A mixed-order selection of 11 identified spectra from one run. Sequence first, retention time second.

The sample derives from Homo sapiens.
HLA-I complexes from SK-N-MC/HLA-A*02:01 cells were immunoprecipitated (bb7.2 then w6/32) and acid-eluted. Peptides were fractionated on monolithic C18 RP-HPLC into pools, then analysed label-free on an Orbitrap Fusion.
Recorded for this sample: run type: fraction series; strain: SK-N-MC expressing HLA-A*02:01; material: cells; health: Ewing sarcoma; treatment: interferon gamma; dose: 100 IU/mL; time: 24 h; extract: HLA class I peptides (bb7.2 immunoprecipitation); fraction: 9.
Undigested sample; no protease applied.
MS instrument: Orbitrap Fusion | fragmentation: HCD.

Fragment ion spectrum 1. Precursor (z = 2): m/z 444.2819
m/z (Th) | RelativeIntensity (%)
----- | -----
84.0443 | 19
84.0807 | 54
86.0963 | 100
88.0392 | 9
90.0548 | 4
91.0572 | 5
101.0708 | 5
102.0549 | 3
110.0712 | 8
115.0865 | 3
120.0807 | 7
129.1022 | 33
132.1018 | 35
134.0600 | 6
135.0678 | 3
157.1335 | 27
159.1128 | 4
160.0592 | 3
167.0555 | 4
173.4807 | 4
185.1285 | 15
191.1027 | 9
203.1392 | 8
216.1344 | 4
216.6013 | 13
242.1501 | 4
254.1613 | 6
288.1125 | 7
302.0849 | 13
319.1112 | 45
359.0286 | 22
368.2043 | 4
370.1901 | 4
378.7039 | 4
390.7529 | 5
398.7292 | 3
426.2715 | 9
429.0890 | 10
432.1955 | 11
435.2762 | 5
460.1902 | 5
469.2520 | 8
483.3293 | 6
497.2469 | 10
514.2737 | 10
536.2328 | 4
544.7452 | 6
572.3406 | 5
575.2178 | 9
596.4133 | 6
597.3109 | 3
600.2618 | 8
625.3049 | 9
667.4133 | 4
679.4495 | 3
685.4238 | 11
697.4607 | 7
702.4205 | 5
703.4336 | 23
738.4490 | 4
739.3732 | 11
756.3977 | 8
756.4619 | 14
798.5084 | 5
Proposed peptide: KLLGAITTA
Confidence: highly likely, 95%
Runners-up: none found
Peaks accounted for: 84.08 is imm(K-NH3) | 86.10 is imm(L/I) | 90.05 is y1 | 191.10 is y2 | 242.15 is internal LGA | 390.75 is b8-H2O^2 | 435.28 is p-H2O^2 | 483.33 is b5 | 596.41 is b6 | 679.45 is b7-H2O | 697.46 is b7 | 798.51 is b8
tR = 53.3 min

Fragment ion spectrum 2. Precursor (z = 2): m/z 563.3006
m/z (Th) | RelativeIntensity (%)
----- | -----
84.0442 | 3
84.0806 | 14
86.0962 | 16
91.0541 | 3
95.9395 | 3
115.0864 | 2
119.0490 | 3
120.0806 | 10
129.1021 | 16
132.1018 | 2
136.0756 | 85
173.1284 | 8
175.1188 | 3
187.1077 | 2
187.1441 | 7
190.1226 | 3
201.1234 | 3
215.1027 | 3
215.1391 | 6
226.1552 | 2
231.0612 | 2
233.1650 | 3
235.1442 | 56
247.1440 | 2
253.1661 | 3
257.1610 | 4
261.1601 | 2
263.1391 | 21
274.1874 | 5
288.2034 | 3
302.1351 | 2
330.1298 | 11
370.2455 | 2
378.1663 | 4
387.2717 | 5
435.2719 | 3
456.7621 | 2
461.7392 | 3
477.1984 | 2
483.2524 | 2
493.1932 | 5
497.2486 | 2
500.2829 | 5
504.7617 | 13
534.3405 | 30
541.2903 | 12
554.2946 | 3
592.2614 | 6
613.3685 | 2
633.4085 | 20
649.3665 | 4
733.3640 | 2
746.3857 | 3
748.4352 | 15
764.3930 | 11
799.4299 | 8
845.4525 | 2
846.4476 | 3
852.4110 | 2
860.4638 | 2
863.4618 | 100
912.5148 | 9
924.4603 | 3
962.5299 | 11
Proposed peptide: YVDDVFLRV
Confidence: almost certain, 99%
Runners-up: none found
Peaks accounted for: 86.10 is imm(L/I) | 120.08 is imm(F) | 136.08 is imm(Y) | 187.11 is internal VD-CO | 215.10 is internal VD | 231.06 is internal DD | 233.17 is internal FL-CO | 235.14 is a2 | 247.14 is internal VF | 257.16 is y2-NH3 | 261.16 is internal FL | 263.14 is b2 | 274.19 is y2 | 330.13 is internal VDD | 370.25 is y3-NH3 | 378.17 is b3 | 387.27 is y3 | 477.20 is internal DDVF | 493.19 is b4 | 504.76 is b8^2 | 534.34 is y4 | 554.29 is p-H2O^2 | 592.26 is b5 | 633.41 is y5 | 748.44 is y6 | 845.45 is y7-H2O | 852.41 is b7 | 863.46 is y7 | 962.53 is y8
tR = 79.7 min

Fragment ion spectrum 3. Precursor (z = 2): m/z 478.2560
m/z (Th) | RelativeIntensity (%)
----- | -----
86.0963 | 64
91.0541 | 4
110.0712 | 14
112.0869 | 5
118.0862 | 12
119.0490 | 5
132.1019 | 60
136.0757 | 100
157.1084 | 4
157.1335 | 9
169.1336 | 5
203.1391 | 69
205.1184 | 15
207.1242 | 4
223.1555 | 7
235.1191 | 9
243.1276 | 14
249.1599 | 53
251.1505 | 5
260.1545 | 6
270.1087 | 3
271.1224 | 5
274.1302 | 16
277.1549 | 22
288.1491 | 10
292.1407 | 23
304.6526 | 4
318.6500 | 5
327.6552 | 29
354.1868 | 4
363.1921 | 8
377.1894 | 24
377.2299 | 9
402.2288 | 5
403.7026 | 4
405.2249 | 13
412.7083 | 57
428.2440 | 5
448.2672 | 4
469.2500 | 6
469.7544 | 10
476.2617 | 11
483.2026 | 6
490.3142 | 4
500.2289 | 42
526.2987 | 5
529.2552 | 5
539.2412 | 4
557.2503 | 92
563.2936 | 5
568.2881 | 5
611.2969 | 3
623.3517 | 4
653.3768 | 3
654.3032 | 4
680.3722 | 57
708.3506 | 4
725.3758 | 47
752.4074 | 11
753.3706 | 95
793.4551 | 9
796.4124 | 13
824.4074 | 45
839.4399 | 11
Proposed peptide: RMPDGPVAL
Confidence: almost certain, 99%
Runners-up: none found
Peaks accounted for: 86.10 is imm(L/I) | 112.09 is imm(R-NH3) | 132.10 is y1 | 203.14 is y2 | 260.15 is a2 | 270.11 is internal PDG | 271.12 is b2-NH3 | 288.15 is b2 | 318.65 is b6-H2O^2 | 327.66 is b6^2 | 377.19 is b7^2 | 403.70 is b8-H2O^2 | 412.71 is b8^2 | 469.25 is p-H2O^2 | 483.20 is b4-NH3 | 500.23 is b4 | 529.26 is a5 | 539.24 is b5-H2O | 557.25 is b5 | 654.30 is b6 | 725.38 is a7 | 753.37 is b7 | 796.41 is a8 | 824.41 is b8
Probable second peptide in the scan: YLGPHIASV/2 at m/z 478.76, with 118.09 is y1 | 205.12 is y2 | 277.15 is b2 | 526.30 is y5 | 568.29 is b5 | 623.35 is y6 | 680.37 is y7 | 752.41 is b7 | 793.46 is y8 | 839.44 is b8
tR = 55.5 min

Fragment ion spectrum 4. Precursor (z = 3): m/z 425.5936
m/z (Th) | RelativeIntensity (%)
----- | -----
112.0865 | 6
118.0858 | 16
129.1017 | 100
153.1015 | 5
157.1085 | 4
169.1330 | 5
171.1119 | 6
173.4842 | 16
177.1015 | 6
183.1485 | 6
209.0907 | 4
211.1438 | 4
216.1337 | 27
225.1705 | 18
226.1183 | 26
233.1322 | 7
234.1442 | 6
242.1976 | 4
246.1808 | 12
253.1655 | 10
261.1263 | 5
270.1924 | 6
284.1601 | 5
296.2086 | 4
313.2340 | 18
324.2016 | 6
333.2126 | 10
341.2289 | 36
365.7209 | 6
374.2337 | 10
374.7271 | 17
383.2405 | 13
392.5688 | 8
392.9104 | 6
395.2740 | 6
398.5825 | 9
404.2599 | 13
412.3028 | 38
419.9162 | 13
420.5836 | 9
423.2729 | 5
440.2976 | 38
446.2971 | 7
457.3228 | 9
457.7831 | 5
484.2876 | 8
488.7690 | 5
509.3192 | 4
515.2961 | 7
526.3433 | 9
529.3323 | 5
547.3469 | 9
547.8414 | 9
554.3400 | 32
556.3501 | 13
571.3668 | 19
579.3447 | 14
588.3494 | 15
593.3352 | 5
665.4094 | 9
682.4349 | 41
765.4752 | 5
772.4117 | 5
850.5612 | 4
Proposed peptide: RLAVNKM(+15.99)ISKV
Confidence: almost certain, 99%
Runners-up: none found
Peaks accounted for: 112.09 is imm(R-NH3) | 118.09 is y1 | 242.20 is a2 | 246.18 is y2 | 253.17 is b2-NH3 | 270.19 is b2 | 313.23 is a3 | 324.20 is b3-NH3 | 333.21 is y3 | 341.23 is b3 | 404.26 is p-CH4SO^3 | 412.30 is a4 | 419.92 is p-NH3^3 | 423.27 is b4-NH3 | 440.30 is b4 | 446.30 is y4 | 515.30 is b9^2 | 526.34 is a5 | 529.33 is y5-CH4SO | 554.34 is b5 | 579.34 is b10^2 | 593.34 is y5 | 665.41 is b6-NH3 | 682.43 is b6 | 765.48 is b7-CH4SO
tR = 30.1 min

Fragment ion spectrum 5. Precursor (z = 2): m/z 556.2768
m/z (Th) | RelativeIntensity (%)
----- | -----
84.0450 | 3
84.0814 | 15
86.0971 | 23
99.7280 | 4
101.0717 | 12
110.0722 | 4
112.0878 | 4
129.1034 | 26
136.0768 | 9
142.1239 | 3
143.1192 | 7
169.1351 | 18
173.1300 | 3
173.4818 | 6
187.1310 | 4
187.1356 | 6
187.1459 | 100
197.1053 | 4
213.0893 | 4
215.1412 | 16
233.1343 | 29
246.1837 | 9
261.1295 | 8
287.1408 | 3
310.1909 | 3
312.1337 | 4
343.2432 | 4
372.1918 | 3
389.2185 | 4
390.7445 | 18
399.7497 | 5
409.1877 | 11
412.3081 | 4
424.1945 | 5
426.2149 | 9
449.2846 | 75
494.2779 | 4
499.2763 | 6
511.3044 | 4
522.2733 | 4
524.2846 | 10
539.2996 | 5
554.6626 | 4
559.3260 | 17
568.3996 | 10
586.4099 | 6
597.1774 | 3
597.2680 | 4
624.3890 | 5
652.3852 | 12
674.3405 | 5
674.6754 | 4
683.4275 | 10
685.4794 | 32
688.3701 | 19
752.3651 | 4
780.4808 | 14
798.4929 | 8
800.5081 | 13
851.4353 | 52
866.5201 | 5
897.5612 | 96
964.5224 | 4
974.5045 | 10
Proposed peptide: M(+15.99)IYEGIRDV
Confidence: almost certain, 99%
Runners-up: none found
Peaks accounted for: 84.05 is imm(E-H2O) | 86.10 is imm(L/I) | 112.09 is imm(R-NH3) | 136.08 is imm(Y) | 233.13 is a2 | 261.13 is b2 | 372.19 is y3-NH3 | 389.22 is y3 | 424.19 is b3 | 524.28 is p-CH4SO^2 | 559.33 is y5 | 688.37 is y6 | 851.44 is y7 | 964.52 is y8
Probable second peptide in the scan: TLPDGRIIKV/2 at m/z 556.35, with 215.14 is b2 | 246.18 is y2 | 685.48 is y6 | 800.51 is y7 | 866.52 is b8 | 897.56 is y8
tR = 51.1 min

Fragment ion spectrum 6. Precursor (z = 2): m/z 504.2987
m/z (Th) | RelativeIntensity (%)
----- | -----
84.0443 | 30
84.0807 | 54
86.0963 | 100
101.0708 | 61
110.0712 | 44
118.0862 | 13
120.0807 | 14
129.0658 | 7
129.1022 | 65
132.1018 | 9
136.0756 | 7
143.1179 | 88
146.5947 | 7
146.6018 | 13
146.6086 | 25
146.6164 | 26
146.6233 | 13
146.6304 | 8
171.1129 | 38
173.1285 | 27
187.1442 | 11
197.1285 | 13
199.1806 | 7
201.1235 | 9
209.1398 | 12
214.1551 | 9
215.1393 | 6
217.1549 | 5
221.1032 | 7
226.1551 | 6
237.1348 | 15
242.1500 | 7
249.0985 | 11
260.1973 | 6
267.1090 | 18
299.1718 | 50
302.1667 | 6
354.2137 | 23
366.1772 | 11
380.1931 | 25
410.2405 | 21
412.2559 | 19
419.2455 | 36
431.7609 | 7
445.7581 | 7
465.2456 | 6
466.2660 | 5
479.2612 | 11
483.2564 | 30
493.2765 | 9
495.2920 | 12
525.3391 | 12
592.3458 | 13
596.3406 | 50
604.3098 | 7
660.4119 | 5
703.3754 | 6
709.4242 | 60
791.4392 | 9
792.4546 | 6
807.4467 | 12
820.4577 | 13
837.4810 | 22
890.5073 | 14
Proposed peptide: GLQILEHVV
Confidence: almost certain, 99%
Runners-up: none found
Peaks accounted for: 84.04 is imm(E-H2O) | 86.10 is imm(L/I) | 101.07 is imm(Q) | 110.07 is imm(H) | 118.09 is y1 | 143.12 is a2 | 171.11 is b2 | 209.14 is internal HV-CO | 214.16 is internal LQ-CO | 217.15 is y2 | 237.13 is internal HV | 242.15 is internal LQ | 249.10 is internal EH-H2O | 267.11 is internal EH | 299.17 is b3 | 354.21 is y3 | 366.18 is internal EHV | 380.19 is internal LEH | 410.24 is y7-H2O^2 | 412.26 is b4 | 419.25 is y7^2 | 445.76 is b8^2 | 465.25 is y4-H2O | 479.26 is internal LEHV | 483.26 is y4 | 493.28 is internal ILEH | 495.29 is p-H2O^2 | 525.34 is b5 | 596.34 is y5 | 709.42 is y6 | 791.44 is b7 | 820.46 is y7-NH3 | 837.48 is y7 | 890.51 is b8
tR = 76.7 min

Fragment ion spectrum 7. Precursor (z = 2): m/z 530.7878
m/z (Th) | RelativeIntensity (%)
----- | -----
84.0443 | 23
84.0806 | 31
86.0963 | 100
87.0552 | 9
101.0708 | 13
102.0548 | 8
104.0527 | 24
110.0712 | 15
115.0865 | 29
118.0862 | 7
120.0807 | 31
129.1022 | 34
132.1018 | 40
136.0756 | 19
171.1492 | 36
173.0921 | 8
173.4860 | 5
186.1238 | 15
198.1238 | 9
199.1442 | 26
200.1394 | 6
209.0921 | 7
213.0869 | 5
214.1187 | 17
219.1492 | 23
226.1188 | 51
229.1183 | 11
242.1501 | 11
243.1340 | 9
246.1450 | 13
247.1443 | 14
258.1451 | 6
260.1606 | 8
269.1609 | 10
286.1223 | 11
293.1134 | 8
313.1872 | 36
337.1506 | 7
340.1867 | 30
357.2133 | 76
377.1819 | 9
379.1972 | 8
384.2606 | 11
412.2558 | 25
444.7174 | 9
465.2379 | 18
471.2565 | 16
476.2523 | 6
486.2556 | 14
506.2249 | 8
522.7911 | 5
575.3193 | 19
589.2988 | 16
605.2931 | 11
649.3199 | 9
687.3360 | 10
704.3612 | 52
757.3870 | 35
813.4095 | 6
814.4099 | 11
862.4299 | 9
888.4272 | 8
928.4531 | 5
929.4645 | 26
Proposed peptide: VVNVYEPQL
Confidence: almost certain, 99%
Runners-up: none found
Peaks accounted for: 84.04 is imm(E-H2O) | 86.10 is imm(L/I) | 87.06 is imm(N) | 101.07 is imm(Q) | 102.05 is imm(E) | 132.10 is y1 | 136.08 is imm(Y) | 171.15 is a2 | 186.12 is internal VN-CO | 198.12 is internal PQ-CO | 199.14 is b2 | 214.12 is internal VN | 226.12 is internal PQ | 242.15 is y2-H2O | 243.13 is y2-NH3 | 260.16 is y2 | 293.11 is internal YE | 313.19 is b3 | 340.19 is y3-NH3 | 357.21 is y3 | 377.18 is internal NVY | 384.26 is a4 | 412.26 is b4 | 476.25 is internal VNVY | 486.26 is y4 | 506.22 is internal NVYE | 575.32 is b5 | 649.32 is y5 | 687.34 is b6-NH3 | 704.36 is b6 | 862.43 is y7 | 929.46 is b8
Probable second peptide in the scan: FVIDNPQNI/2 at m/z 530.28, with 246.15 is y2 | 247.14 is b2 | 471.26 is y4 | 589.30 is b5 | 813.41 is y7 | 814.41 is b7 | 928.45 is b8
tR = 74.1 min

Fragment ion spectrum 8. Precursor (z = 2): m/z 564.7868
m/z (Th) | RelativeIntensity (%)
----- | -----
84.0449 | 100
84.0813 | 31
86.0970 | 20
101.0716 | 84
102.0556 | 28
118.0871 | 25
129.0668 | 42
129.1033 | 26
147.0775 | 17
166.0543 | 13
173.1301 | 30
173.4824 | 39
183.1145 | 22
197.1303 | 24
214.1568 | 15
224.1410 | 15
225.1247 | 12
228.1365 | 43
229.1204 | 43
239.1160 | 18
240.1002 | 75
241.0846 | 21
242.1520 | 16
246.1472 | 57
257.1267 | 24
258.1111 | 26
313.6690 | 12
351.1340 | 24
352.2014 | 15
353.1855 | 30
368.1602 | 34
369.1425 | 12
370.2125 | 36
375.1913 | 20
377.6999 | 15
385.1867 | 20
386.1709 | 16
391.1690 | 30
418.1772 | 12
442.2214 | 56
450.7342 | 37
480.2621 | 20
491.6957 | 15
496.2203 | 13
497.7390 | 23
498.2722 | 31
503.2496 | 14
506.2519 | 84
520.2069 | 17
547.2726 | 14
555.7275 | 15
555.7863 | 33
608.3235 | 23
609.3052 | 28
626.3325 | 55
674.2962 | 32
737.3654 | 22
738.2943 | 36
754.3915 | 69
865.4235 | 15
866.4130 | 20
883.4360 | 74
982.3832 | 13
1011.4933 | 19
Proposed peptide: QLQQQQEQV
Confidence: almost certain, 99%
Runners-up: none found
Peaks accounted for: 84.04 is imm(E-H2O) | 86.10 is imm(L/I) | 101.07 is a1 | 102.06 is imm(E) | 118.09 is y1 | 214.16 is a2 | 224.14 is b2-H2O | 225.12 is b2-NH3 | 228.14 is y2-H2O | 229.12 is y2-NH3 | 240.10 is internal QE-H2O | 242.15 is b2 | 246.15 is y2 | 257.13 is internal QQ | 258.11 is internal QE | 352.20 is b3-H2O | 353.19 is b3-NH3 | 368.16 is internal QQE-H2O | 370.21 is b3 | 375.19 is y3 | 385.19 is internal QQQ | 386.17 is internal QQE | 480.26 is b4-H2O | 498.27 is b4 | 503.25 is y4 | 555.79 is p-H2O^2 | 608.32 is b5-H2O | 609.31 is b5-NH3 | 626.33 is b5 | 737.37 is b6-NH3 | 754.39 is b6 | 865.42 is b7-H2O | 866.41 is b7-NH3 | 883.44 is b7 | 1011.49 is b8
tR = 31.0 min

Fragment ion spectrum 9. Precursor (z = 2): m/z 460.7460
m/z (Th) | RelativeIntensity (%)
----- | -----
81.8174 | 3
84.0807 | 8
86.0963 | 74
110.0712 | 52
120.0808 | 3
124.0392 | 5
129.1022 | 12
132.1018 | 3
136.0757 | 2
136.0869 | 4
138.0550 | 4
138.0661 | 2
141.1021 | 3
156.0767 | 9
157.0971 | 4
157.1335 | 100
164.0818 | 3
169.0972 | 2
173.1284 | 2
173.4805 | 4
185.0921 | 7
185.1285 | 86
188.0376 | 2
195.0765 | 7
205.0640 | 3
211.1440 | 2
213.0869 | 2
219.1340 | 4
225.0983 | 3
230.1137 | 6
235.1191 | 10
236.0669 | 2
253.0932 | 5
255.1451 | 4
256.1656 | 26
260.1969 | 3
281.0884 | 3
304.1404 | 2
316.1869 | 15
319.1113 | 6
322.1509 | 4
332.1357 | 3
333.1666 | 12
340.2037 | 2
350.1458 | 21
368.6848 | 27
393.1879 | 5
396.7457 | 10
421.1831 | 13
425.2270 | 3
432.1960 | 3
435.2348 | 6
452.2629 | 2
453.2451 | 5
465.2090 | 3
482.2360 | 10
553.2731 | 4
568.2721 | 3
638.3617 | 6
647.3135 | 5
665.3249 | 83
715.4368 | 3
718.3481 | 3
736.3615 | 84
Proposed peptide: ALAPDHPSL
Confidence: almost certain, 99%
Runners-up: none found
Peaks accounted for: 86.10 is imm(L/I) | 110.07 is imm(H) | 132.10 is y1 | 141.10 is internal AP-CO | 157.10 is internal PS-CO | 157.13 is a2 | 169.10 is internal AP | 185.09 is internal PS | 185.13 is b2 | 213.09 is internal PD | 219.13 is y2 | 225.10 is internal DH-CO | 235.12 is internal HP | 253.09 is internal DH | 256.17 is b3 | 304.14 is internal HPS-H2O | 316.19 is y3 | 322.15 is internal HPS | 333.17 is y6^2 | 350.15 is internal PDH | 368.68 is y7^2 | 421.18 is internal APDH | 425.23 is y8^2 | 435.23 is y4-H2O | 453.25 is y4 | 568.27 is y5 | 647.31 is y6-H2O | 665.32 is y6 | 718.35 is y7-H2O | 736.36 is y7
tR = 45.3 min

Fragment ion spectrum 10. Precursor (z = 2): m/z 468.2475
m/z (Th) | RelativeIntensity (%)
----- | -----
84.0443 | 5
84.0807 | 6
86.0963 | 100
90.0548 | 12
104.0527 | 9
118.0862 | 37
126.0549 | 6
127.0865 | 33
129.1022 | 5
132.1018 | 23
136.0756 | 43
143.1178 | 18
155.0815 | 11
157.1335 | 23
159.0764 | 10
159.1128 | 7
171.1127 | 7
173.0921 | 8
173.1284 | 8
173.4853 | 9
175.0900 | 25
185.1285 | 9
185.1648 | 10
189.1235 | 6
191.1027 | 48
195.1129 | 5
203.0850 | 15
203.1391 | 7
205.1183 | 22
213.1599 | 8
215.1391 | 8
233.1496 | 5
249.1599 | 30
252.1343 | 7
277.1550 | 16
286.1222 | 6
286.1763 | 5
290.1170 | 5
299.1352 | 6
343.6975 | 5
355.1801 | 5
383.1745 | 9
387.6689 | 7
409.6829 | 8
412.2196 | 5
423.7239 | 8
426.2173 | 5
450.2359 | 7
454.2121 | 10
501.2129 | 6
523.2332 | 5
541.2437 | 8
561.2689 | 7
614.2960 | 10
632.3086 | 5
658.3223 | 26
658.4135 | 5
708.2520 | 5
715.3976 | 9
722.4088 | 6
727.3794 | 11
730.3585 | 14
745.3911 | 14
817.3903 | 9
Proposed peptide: AMSAGTLLTA
Confidence: almost certain, 99%
Runners-up: none found
Peaks accounted for: 86.10 is imm(L/I) | 90.05 is y1 | 104.05 is imm(M) | 173.09 is y2-H2O | 175.09 is a2 | 191.10 is y2 | 203.09 is b2 | 286.18 is y3-H2O | 290.12 is b3 | 501.21 is b6-H2O | 614.30 is b7-H2O | 632.31 is b7 | 715.40 is y8-H2O | 727.38 is b8-H2O | 745.39 is b8
tR = 70.6 min

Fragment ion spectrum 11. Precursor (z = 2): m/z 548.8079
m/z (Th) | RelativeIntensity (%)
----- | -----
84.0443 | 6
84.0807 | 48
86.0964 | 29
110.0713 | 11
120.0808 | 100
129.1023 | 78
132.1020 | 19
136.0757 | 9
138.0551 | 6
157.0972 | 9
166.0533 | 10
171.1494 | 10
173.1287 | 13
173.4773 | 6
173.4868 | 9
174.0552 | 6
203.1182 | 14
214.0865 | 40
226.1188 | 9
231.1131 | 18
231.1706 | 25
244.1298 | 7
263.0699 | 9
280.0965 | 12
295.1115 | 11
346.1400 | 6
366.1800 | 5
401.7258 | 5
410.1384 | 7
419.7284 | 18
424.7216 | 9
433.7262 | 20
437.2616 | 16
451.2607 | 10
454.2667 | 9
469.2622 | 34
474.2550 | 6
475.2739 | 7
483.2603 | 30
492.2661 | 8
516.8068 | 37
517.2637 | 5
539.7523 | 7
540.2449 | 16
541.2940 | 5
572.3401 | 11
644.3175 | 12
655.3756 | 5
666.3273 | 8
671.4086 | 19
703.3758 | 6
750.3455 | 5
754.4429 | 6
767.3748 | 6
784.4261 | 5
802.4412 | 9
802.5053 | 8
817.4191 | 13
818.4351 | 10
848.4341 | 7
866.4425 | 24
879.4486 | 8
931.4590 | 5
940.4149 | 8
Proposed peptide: FM(+15.99)DKKTVVL
Confidence: almost certain, 99%
Runners-up: none found
Peaks accounted for: 84.08 is imm(K-NH3) | 86.10 is imm(L/I) | 120.08 is imm(F) | 132.10 is y1 | 231.11 is b2-CH4SO | 231.17 is y2 | 295.11 is b2 | 346.14 is b3-CH4SO | 410.14 is b3 | 424.72 is b7-H2O^2 | 433.73 is b7^2 | 474.26 is b8-H2O^2 | 475.27 is y8^2 | 483.26 is b8^2 | 516.81 is p-CH4SO^2 | 666.33 is b5 | 703.38 is b6-CH4SO | 750.35 is b6-NH3 | 767.37 is b6 | 802.44 is b7-CH4SO | 802.51 is y7 | 848.43 is b7-H2O | 866.44 is b7
tR = 36.3 min